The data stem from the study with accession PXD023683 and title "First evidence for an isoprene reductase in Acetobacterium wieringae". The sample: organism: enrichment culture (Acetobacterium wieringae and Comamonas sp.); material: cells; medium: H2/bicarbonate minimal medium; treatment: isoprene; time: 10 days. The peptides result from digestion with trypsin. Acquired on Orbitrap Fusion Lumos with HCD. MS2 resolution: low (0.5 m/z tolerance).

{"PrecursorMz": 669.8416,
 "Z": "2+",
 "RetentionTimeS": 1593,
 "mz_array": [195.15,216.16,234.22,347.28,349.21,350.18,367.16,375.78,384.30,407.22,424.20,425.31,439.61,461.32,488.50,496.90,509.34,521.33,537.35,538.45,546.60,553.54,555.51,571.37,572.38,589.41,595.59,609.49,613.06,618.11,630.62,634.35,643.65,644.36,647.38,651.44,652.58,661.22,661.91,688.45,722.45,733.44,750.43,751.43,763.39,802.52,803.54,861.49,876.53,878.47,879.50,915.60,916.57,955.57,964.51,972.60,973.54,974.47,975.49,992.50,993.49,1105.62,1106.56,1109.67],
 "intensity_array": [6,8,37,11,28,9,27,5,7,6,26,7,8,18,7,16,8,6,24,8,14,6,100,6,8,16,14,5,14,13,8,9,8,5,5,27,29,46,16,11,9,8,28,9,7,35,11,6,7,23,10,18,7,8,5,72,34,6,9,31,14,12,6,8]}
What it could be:
- NDHGINVQNLSK - very strong, 99%
Modified residues: none
Molecular formula: C55H91N19O20
Matched intensity: 82%
Measured neutral mass: 1337.669 Da
Peak identities: y2 234.22, y3 347.28, y4 461.32, y5 589.41, y6 688.45, y7 802.52, y8 915.60, y9 972.60, y10 1109.67, y10^2 555.51, y11^2 613.06, b3 367.16, b4 424.20, b5 537.35, b6 651.44, b7 750.43, b7^2 375.78, b8 878.47, b9 992.50, b9^2 496.90, b10 1105.62, y2-H2O 216.16, y5-H2O 571.37, y5-NH3 572.38, y9-NH3 955.57, b3-H2O 349.21, b4-NH3 407.22, b6-NH3 634.35, b7-NH3 733.44, b8-NH3 861.49, b9-NH3 975.49, a5 509.34, a7 722.45, a9 964.51, prec-H2O^2 661.22, b4 iso1 425.31, b5 iso1 538.45, b7 iso1 751.43, y7 iso1 803.54, b8 iso1 879.50, y8 iso1 916.57, y9 iso1 973.54, b9 iso1 993.49, b10 iso1 1106.56